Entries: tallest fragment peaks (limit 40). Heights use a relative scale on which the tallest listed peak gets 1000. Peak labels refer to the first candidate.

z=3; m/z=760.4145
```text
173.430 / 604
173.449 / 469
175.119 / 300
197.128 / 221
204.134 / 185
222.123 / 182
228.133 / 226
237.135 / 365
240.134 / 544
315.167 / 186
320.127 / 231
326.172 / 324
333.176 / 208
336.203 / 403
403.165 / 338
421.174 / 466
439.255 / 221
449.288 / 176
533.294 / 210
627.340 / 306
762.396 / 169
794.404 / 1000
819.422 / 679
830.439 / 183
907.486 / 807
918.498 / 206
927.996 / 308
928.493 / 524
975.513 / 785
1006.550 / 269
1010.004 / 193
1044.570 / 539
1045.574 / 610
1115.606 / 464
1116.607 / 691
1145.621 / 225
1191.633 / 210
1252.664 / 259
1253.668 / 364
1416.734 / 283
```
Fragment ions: y2 (204.134), y3 (333.176), y5 (533.294), y7 (762.396), y8 (819.422), y9 (918.498), y10 (975.513), y12 (1145.621), b2 (237.135), b3 (336.203), b4 (449.288), b7 (794.404), b8 (907.486), b9 (1006.550), b11 (1191.633), y3-H2O (315.167), b10-H2O (1116.607), int(VQ) (228.133)
Suggested sequence: VHVISEEIVQGIGVGTQTVEGK (confidence 0.99)
Mods: none | Molecular formula: C99H167N27O34 | Monoisotopic mass: 2278.2169 Da | Error: +2.1 ppm | Matched intensity: 47% | Bonds covered: 15 of 21 | Stretches of unproven order: V1-H2, S5-E7, T16-Q17, T18-V19, G21-K22

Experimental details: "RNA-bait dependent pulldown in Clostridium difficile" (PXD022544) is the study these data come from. The sample was obtained from Clostridioides difficile 630. Digestion enzyme: trypsin. Mass spectrometer: Orbitrap Fusion. Fragmentation method: HCD.